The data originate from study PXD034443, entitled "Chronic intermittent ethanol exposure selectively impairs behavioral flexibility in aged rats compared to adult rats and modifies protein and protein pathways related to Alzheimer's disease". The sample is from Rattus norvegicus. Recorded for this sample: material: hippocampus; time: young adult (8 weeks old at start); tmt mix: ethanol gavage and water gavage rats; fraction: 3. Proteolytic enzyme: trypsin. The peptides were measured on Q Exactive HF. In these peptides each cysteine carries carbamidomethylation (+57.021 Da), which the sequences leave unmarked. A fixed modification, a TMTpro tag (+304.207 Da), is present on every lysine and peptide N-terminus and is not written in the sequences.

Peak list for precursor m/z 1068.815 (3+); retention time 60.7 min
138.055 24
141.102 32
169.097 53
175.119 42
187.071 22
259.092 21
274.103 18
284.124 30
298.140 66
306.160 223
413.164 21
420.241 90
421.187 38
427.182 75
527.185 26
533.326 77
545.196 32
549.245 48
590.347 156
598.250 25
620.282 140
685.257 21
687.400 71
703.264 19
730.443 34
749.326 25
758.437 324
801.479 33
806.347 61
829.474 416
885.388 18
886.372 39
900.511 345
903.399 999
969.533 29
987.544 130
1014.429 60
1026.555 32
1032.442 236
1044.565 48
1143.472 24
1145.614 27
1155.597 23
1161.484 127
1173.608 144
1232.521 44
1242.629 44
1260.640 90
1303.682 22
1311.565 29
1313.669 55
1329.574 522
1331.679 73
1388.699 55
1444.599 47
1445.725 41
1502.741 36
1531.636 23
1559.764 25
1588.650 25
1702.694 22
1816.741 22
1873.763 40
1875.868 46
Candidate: DLGPAAASGESAGGGGGGSDPAEEPGEAQDMR, probability 0.99
Formula: C122[13C]7H203N37[15N]2O54S
Matched intensity: 98%
Cleavages seen: 31 of 31
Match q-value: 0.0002
Organism: Rattus norvegicus
Neutral mass: 3203.423 Da
Order not shown by the fragments: none
Annotated peaks:
y1	175.12
y2	306.16
y3	421.19
y4	549.25
y5	620.28
y6	749.33
y7	806.35
y8	903.40
y9	1032.44
y10	1161.48
y11	1232.52
y12	1329.57
y13	1444.60
y14	1531.64
y15	1588.65
y17	1702.69
y19	1816.74
y20	1873.76
b1	420.24
b2	533.33
b3	590.35
b4	687.40
b5	758.44
b6	829.47
b7	900.51
b8	987.54
b9	1044.57
b10	1173.61
b11	1260.64
b12	1331.68
b13	1388.70
b14	1445.73
b15	1502.74
b16	1559.76
b20	1875.87
y8-H2O	885.39
y8-NH3	886.37
y9-H2O	1014.43
y10-H2O	1143.47
y12-H2O	1311.57
b8-H2O	969.53
b9-H2O	1026.56
b10-H2O	1155.60
b11-H2O	1242.63
b12-H2O	1313.67
a5	730.44
a6	801.48
a10	1145.61
a12	1303.68
internal PA-CO	141.10
internal PA	169.10
internal GE	187.07
internal EE	259.09
internal SGE	274.10
internal DPA	284.12
internal PAE	298.14
internal DPAE	413.16
internal PAEE	427.18
internal PGEAQD	598.25